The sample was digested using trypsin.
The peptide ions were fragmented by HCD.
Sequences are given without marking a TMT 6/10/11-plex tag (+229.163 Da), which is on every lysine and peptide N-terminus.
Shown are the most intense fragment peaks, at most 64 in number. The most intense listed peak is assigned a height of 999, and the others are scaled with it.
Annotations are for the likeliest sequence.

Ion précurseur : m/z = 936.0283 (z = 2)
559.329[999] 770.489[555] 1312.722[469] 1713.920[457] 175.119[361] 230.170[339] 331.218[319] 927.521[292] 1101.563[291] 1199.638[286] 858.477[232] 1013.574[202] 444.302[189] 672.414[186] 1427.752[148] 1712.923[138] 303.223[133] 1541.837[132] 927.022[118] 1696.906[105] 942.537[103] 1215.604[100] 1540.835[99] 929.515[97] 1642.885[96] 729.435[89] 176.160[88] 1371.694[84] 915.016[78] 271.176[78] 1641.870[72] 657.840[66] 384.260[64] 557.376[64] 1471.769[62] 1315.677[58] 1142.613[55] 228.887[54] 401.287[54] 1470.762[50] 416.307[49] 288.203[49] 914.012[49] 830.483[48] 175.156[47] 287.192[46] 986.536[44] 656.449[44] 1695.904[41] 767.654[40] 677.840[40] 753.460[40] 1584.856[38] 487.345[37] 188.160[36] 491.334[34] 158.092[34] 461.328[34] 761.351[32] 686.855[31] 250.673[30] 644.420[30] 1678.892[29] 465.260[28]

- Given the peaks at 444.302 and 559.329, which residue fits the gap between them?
  The distance between the peaks is 115.027, which fits the residue mass of aspartate (D), 115.027.

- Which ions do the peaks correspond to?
  y1 +R (175.119) | y2 +L (288.203) | y3 +L (401.287) | y5 +GV (557.376) | y6 +V (656.449) | y7 +N (770.489) | y9 +GD (942.537) | y10 +A (1013.574) | y11 +E (1142.613) | y12 +G (1199.638) | y13 +L (1312.722) | y14 +D (1427.752) | y15 +L (1540.835) | b1 +T (331.218) | b2 +L (444.302) | b3 +D (559.329) | b4 +L (672.414) | b5 +G (729.435) | b6 +E (858.477) | b7 +A (929.515) | b8 +G (986.536) | b9 +D (1101.563) | b10 +N (1215.604) | b12 +VG (1371.694) | b13 +V (1470.762) | y1-NH3 (158.092) | y2-NH3 (271.176) | y3-NH3 (384.260) | y7-NH3 (753.460) | a1 (303.223) | a2 (416.307) | a4 (644.420) | a6 (830.483) | precursor-H2O^2 (927.022) | precursor-NH3^2 (927.521) | cleaved tag (230.170) | b13+i (1471.769) | y15+i (1541.837)

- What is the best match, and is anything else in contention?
  TLDLGEAGDNVGVLLR
Probability correct: 0.99

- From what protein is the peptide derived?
  Elongation factor Tu (tuf, A0A0D6UBJ9), residues 267 to 282; number of other genes with the same peptide: 2.

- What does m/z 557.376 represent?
  m/z 557.376: y5, the last 5 residues (GVLLR), charge 1+.

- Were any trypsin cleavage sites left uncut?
  No missed cleavages.